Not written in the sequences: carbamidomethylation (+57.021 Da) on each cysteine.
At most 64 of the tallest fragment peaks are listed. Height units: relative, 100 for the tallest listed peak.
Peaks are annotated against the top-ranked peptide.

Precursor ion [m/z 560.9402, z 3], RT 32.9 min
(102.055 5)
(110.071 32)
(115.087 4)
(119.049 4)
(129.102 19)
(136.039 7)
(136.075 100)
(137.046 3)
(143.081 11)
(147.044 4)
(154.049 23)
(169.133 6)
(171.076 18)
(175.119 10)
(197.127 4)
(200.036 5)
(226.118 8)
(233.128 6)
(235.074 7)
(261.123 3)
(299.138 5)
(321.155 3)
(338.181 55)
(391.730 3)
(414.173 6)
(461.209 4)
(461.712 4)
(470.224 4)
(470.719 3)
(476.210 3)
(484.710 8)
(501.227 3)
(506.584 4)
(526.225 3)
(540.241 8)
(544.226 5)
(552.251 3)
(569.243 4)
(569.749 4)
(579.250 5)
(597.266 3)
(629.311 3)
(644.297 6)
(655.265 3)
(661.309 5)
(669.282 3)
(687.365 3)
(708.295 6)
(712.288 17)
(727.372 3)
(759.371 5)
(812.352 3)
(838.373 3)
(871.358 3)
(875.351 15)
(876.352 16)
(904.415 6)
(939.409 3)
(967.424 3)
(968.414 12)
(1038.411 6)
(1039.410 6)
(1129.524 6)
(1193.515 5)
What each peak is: 175.12 y1 +R, 579.25 y4 +EQM(+15.99), 708.30 y5 +E, 871.36 y6 +Y, 968.41 y7 +P, 484.71 y7 2+, 1193.52 y9 +PQ, 597.27 y9 2+, 661.31 y10 2+ +K, 759.37 y12 2+ +PV, 506.58 y12 3+, 261.12 b2 +YP, 644.30 y5-CH4SO, 904.42 y7-CH4SO, 1129.52 y9-CH4SO, 629.31 y10-CH4SO 2+, 727.37 y12-CH4SO 2+, 233.13 a2, 102.06 imm(E), 136.08 imm(Y)
Best match: YPVKPQPYEEQM(+15.99)R
Confidence in the match: 0.99
Also possible: none in contention
Monoisotopic mass: 1679.7977 Da; Mass error: +0.6 ppm; Share of listed intensity explained: 36%; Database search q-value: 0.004; Measured neutral mass: 1679.799 Da; Residues the ladder does not order: P5-Q6, E10-M12

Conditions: Organisms in this study: Mus musculus and Rattus norvegicus. Experimental condition: material: brain plasma membrane-enriched fraction; genotype: TRPC1 knockout; treatment: affinity purification with anti-TRPC1 antibodies (1A+1B); extract: solubilised in ComplexioLyte CL-91. Digested with trypsin.